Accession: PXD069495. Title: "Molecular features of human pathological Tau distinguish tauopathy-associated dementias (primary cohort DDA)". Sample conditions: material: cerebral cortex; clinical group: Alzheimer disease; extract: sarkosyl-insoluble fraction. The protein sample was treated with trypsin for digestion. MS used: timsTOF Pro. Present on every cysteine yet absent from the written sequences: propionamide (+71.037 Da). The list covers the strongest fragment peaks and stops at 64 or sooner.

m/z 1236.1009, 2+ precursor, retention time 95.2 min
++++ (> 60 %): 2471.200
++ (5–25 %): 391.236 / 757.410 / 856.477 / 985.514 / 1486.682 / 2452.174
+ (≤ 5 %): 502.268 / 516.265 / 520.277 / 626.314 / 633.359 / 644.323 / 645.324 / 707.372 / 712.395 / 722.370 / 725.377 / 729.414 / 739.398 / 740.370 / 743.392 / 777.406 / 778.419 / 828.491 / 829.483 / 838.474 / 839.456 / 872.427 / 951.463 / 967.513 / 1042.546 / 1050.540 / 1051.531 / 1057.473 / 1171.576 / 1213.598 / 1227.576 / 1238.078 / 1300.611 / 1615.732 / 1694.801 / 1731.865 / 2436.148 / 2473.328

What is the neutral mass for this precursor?
It is 2470.187 Da, since (m/z − 1.00728) × 2 gives that value.

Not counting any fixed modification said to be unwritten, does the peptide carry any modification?
Modifications to report: none.

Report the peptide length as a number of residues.
It contains 22 residues.

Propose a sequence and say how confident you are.
ISSLDQLVEGESYVCGSIEPFK
Reliability: very high

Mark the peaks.
  391.236 y3
  502.268 y4-18
  516.265 b5
  520.277 y4
  626.314 b6-18
  633.359 y5
  644.323 b6
  729.414 a7
  739.398 b7-18
  740.370 b7-17
  757.410 b7
  777.406 y7
  838.474 b8-18
  839.456 b8-17
  856.477 b8
  951.463 y8
  967.513 b9-18
  985.514 b9
  1042.546 b10
  1050.540 y9
  1171.576 b11
  1213.598 y10
  1227.576 p-17^2+
  1300.611 y11
  1486.682 y13
  1615.732 y14
  1694.801 b15
  2471.200 p

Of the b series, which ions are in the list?
b5, b6, b7, b8, b9, b10, b11 and b15.

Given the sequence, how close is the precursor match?
Against the calculated m/z of 1236.1042, the error is -2.6 ppm.

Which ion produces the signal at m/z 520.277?
You are looking at y4 at m/z 520.277, which corresponds to the last 4 residues (EPFK), charge 1+.